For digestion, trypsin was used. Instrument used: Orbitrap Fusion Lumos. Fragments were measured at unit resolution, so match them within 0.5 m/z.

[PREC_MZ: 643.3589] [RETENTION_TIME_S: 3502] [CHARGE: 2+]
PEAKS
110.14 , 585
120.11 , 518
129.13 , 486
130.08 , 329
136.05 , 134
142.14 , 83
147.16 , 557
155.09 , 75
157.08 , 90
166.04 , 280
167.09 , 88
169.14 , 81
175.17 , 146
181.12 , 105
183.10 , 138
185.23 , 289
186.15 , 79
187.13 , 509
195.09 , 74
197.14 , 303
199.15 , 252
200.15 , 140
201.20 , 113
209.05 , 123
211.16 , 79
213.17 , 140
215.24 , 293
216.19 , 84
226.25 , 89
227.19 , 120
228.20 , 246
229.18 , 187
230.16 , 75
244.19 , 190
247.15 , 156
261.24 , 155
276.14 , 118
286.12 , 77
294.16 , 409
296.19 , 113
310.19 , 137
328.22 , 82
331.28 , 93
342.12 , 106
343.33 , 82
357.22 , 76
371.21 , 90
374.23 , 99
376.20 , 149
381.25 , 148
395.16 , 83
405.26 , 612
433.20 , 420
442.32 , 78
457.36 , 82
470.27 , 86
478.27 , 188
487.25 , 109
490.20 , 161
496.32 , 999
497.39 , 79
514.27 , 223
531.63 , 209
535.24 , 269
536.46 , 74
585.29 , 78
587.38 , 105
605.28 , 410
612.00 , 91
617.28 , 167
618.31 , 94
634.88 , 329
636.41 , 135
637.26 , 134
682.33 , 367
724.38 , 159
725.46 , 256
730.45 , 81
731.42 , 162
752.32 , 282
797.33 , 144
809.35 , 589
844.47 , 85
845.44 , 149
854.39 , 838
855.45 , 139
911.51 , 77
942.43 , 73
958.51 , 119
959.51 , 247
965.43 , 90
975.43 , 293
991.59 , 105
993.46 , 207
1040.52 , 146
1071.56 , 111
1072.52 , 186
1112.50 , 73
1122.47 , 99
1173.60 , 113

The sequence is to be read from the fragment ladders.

Precursor record: m/z 643.3589 | charge 2+ | neutral mass 1284.703 Da.

y series | from C-terminus | start H2O + H+ (19.018):
y1 147.16: +128.14 = K/Q
y2 261.24: +114.08 = N
y3 374.23: +112.99 = L/I
y5 617.28: +243.05 = tentatively D + K/Q, or E + N, or G + W, or R + S, order unknown
y6 730.45: +113.17 = L/I
y7 844.47: +114.02 = N
y8 958.51: +114.04 = N
y9 1071.56: +113.05 = L/I
Last y -> MH+ (whole peptide): 214.15 = tentatively D + V, or L/I + T, order unknown

Stepping through the b ions from the N-terminus, beginning from a proton (1.007):
b2 215.24: +214.23 = tentatively D + V, or L/I + T, order unknown
b3 328.22: +112.98 = L/I
b4 442.32: +114.10 = N

These steps get as far as <214.23>LNNL<243.05>LN(K/Q), leaving the gaps open. Each L may be isoleucine.

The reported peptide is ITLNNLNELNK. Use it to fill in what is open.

- IT: calculated 214.132, observed 214.23
- NE: calculated 243.086, observed 243.05
Whole peptide: calculated 1284.704 Da, measured 1284.703.

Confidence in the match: almost certain
Assigned peaks: 147.16 (y1); 261.24 (y2); 374.23 (y3); 617.28 (y5); 730.45 (y6); 844.47 (y7); 958.51 (y8); 1071.56 (y9); 215.24 (b2); 328.22 (b3); 442.32 (b4); 129.13 (y1-H2O); 357.22 (y3-NH3); 197.14 (b2-H2O); 310.19 (b3-H2O); 187.13 (a2)